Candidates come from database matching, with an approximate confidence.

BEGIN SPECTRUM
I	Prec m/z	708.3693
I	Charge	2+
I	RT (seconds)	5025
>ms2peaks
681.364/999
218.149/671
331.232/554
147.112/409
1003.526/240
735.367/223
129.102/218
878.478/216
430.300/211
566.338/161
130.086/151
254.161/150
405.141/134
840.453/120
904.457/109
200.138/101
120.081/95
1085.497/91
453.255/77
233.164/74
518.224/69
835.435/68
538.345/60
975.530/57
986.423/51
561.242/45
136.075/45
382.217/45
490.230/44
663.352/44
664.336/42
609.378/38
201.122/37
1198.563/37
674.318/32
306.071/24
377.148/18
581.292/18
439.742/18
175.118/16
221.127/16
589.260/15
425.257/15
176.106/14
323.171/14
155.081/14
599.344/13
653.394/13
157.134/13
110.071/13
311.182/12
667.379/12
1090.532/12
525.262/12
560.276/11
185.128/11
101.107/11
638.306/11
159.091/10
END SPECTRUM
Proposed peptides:
1) RPGAALDPGC[+47.9847]VIAK	90%
Modifications: trioxidation on C10
Formula: C59H102N18O20S
Monoisotopic mass: 1414.7238 Da
Mass error: +0.1 ppm
Share of listed intensity explained: 78%
Backbone bonds with an ion: 11 of 13
Organism: Mus musculus
Precursor neutral mass: 1414.724 Da
Order not fixed by the main ion series: R1-P2, P8-G9
Annotated peaks:
| m/z | ion |
|---|---|
| 101.107 | immonium K |
| 129.102 | y1-H2O |
| 130.086 | y1-NH3 |
| 147.112 | y1 |
| 155.081 | internal PG |
| 157.134 | internal AL-CO |
| 185.128 | internal AL |
| 200.138 | y2-H2O |
| 201.122 | y2-NH3 |
| 218.149 | y2 |
| 254.161 | b2 |
| 306.071 | internal PGC[+47.9847] |
| 311.182 | b3 |
| 331.232 | y3 |
| 382.217 | b4 |
| 405.141 | internal PGC[+47.9847]V |
| 425.257 | a5 |
| 430.300 | y4 |
| 453.255 | b5 |
| 518.224 | internal PGC[+47.9847]VI |
| 525.262 | internal PGAALD |
| 538.345 | a6 |
| 566.338 | b6 |
| 581.292 | y5 |
| 589.260 | internal PGC[+47.9847]VIA |
| 663.352 | b7-H2O |
| 664.336 | b7-NH3 |
| 681.364 | b7 |
| 735.367 | y7 |
| 835.435 | b9 |
| 986.423 | b10 |
| 1085.497 | b11 |

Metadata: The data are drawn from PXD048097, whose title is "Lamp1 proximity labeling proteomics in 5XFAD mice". Source species: Mus musculus. Digestion enzyme: trypsin. Instrument: Q Exactive (fragmentation by HCD).